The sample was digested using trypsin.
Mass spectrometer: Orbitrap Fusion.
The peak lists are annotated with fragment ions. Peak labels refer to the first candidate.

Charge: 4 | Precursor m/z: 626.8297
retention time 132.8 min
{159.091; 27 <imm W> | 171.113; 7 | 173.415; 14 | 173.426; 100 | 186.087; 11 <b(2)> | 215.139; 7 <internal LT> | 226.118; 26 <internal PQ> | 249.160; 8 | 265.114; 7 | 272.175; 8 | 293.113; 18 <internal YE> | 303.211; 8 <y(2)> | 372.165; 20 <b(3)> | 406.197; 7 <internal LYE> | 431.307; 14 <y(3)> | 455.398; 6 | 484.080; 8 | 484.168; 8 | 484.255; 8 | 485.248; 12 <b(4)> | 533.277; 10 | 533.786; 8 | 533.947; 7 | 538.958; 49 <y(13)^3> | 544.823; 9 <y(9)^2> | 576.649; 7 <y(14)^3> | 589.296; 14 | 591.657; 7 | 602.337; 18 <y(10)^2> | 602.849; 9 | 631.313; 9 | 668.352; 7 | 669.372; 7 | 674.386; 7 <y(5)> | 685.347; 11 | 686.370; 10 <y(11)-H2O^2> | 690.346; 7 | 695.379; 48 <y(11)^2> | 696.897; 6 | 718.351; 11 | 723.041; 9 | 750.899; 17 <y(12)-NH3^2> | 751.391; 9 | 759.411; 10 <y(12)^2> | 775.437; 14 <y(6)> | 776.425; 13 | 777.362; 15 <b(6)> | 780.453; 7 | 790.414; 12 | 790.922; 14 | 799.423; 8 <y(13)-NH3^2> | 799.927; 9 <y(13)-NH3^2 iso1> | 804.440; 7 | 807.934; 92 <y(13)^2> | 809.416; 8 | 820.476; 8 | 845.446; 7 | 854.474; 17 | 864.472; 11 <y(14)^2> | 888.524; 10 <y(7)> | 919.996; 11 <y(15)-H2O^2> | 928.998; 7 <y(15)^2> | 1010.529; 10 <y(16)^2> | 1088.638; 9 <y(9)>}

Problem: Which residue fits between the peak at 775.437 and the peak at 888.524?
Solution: The residue matching the gap of 113.087 is leucine or isoleucine (L/I), residue mass 113.084.

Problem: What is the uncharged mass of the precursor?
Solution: Evaluating 4 × (m/z − 1.00728) gives 2503.290 Da.

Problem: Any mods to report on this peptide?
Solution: No, none.

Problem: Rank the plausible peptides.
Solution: ANWLYELPQWDSILTQDKRK 0.99

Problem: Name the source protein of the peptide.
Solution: SEC-C domain-containing protein (ABID13_000646, A0A3E2VJL3, Enterocloster citroniae), residues 110 to 129.

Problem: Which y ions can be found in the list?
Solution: y2, y3, y5, y6, y7, y9, y10, y11, y12, y13, y14, y15 and y16.